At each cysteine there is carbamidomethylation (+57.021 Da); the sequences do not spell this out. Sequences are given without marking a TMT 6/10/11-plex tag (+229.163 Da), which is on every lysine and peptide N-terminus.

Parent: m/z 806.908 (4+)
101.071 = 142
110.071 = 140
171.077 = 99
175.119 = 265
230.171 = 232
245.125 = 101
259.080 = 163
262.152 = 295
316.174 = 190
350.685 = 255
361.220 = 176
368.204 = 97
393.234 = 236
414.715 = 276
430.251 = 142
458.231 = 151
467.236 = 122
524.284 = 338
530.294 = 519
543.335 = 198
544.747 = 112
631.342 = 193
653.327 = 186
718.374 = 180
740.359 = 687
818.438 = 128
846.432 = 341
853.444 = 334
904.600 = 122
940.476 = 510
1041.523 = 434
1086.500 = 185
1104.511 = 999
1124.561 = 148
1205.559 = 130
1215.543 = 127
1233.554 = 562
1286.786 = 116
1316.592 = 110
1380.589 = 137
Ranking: {"AEIPCEDEQEQEHNGPLDNKGK": "uncertain, 60%"}
Measured neutral mass: 3223.603 Da
Peak labels: {"101.071": "Q immonium", "110.071": "H immonium", "230.171": "tag ion", "430.251": "b2", "543.335": "b3", "904.600": "y4", "1286.786": "y8"}

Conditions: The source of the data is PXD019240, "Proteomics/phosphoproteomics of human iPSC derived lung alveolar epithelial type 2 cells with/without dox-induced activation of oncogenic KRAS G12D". Organism(s): Homo sapiens. Recorded for this sample: strain: iPSC line with NKX2-1 GFP and SFTPC tdTomato reporters; material: iPSC-derived alveolar epithelial type 2 cells; genotype: doxycycline-inducible KRAS G12D in AAVS1; extract: whole proteome; tmt mix: doxycycline vs vehicle. Enzyme: trypsin. Data were collected on Q Exactive HF-X. The software merged each recognised isotope cluster into one peak at charge 1.